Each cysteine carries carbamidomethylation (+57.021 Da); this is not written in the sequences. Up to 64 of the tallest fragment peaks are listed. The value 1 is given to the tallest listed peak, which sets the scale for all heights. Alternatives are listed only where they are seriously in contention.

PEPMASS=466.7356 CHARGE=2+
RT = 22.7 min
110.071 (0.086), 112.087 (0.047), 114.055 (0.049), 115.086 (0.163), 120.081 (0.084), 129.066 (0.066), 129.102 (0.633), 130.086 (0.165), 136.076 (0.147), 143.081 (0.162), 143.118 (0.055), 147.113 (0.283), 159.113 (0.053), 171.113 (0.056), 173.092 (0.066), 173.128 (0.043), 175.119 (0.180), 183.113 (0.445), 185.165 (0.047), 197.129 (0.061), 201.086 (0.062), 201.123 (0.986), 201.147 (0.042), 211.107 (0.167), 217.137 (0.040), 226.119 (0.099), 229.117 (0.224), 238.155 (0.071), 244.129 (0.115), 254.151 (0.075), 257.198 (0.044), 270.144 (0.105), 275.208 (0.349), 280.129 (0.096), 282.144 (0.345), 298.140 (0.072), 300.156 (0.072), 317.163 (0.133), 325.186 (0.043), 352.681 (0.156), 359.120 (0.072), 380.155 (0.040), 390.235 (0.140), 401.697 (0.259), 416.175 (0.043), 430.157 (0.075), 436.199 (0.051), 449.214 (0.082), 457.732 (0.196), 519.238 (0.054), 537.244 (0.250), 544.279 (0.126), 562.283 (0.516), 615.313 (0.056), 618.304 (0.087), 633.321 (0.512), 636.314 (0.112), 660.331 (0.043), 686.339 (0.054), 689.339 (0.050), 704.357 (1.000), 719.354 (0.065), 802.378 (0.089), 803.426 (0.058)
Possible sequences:
1) EVAAGDDKK - 0.99
PTMs: none
Elemental formula: C38H65N11O16
Monoisotopic mass: 931.4611 Da
Precursor mass error: -4.7 ppm
Intensity explained: 66%
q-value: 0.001
Precursor neutral mass: 931.457 Da
Labelled peaks: y1 = 147.113 | y2 = 275.208 | y3 = 390.235 | y5 = 562.283 | y6 = 633.321 | y6(2+) = 317.163 | y7 = 704.357 | y7(2+) = 352.681 | y8 = 803.426 | b2 = 229.117 | b3 = 300.156 | y1-18 = 129.102 | y1-17 = 130.086 | y2-18 = 257.198 | y4-18(2+) = 244.129 | y6-18 = 615.313 | b2-18 = 211.107 | b3-18 = 282.144 | a2 = 201.123 | precursor-18(2+) = 457.732 | internal AA-28 = 115.086 | internal AG = 129.066 | internal AA = 143.081 | internal VA-28 = 143.118 | internal VA = 171.113 | internal AGDD = 359.120 | internal GDDK = 416.175

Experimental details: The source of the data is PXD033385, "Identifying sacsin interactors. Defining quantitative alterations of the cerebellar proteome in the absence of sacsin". Species in the dataset: Homo sapiens and Mus musculus. Sample details: strain: C57BL/6; material: cerebellum; genotype: Sacs knockout; extract: whole tissue lysate (8 M urea); method: Orbitrap Exploris 480. Digestion was done with trypsin. The fragments were produced by HCD.